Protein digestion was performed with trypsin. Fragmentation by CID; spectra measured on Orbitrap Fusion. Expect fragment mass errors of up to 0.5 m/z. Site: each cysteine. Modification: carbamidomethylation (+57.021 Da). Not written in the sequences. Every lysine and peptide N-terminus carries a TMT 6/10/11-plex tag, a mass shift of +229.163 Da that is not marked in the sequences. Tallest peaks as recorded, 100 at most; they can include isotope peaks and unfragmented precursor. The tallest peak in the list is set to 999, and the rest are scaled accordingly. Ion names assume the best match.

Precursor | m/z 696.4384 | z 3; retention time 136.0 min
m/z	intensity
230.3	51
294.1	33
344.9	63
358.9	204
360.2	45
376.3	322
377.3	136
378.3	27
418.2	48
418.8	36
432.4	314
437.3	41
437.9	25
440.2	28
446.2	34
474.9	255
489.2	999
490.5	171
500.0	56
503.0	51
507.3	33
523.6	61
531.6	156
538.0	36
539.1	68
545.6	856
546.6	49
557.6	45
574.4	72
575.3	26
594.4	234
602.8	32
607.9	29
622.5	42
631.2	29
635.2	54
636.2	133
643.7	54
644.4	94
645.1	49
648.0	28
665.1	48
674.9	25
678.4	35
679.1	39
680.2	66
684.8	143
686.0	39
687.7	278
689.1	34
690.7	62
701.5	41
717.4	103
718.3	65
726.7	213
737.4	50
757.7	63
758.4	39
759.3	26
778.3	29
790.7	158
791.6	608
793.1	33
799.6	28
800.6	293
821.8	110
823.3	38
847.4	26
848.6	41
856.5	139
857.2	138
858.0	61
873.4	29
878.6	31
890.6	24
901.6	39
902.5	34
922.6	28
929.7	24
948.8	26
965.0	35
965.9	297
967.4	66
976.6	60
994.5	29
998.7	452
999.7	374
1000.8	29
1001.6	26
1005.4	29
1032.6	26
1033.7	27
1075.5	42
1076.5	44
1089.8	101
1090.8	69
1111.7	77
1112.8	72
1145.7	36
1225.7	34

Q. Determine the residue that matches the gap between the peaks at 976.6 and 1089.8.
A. The interval measures 113.2 and matches leucine or isoleucine (L/I), residue mass 113.1.

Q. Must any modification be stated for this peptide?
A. No modification to report.

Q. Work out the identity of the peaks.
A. y4 at 446.2; y5 at 574.4; y6 at 687.7; y7 at 800.6; y8 at 901.6; y9 at 998.7; y10 at 1111.7; b2++ at 358.9; b3++ at 432.4; b4 at 976.6; b4++ at 489.2; b5 at 1089.8; b5++ at 545.6; b7++ at 644.4; b10++ at 821.8; y5 M+1 at 575.3; b5 M+1 at 1090.8

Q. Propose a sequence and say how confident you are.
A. KEFILPTLLQISAR
Match confidence: confident
Could also be: none in contention

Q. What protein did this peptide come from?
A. Growth hormone regulated TBC protein 1 A (PAPYR_10206, A0ABQ8U6H7), residues 281 to 294.

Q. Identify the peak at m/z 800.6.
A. What appears at m/z 800.6 is y7, namely the last 7 residues (LLQISAR), charge 1+.